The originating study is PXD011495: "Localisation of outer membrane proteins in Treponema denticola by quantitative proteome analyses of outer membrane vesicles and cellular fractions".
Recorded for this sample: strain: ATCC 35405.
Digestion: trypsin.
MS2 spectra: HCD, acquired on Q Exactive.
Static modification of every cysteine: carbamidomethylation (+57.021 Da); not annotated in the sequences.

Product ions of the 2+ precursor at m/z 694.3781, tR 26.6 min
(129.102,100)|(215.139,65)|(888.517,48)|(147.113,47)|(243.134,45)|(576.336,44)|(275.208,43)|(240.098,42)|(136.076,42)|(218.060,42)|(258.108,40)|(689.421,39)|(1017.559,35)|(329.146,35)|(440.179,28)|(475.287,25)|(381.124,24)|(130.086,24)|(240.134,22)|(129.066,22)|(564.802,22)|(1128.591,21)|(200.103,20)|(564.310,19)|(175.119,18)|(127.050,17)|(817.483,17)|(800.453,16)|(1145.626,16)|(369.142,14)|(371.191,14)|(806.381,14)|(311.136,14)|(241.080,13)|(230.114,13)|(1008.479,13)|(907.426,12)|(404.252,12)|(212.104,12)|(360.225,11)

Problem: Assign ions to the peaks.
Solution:
147.113	y1
275.208	y2
404.252	y3
475.287	y4
576.336	y5
689.421	y6
817.483	y7
888.517	y8
1017.559	y9
1145.626	y10
243.134	b2
371.191	b3
129.102	y1-H2O
130.086	y1-NH3
800.453	y7-NH3
1128.591	y10-NH3
564.310	y10-H2O 2+
564.802	y10-NH3 2+
215.139	a2
200.103	int. AQ
230.114	int. EQ-CO
240.098	int. EQ-H2O
258.108	int. EQ
311.136	int. QEA-H2O
329.146	int. QEA

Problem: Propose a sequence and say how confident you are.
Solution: IEQEAQLTAEKK (99%)

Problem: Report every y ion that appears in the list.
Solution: y1, y2, y3, y4, y5, y6, y7, y8, y9 and y10.

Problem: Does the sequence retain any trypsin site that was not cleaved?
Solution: Missed after K11; count 1.

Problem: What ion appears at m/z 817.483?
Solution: m/z 817.483 represents y7, namely the last 7 residues (QLTAEKK), charge 1+.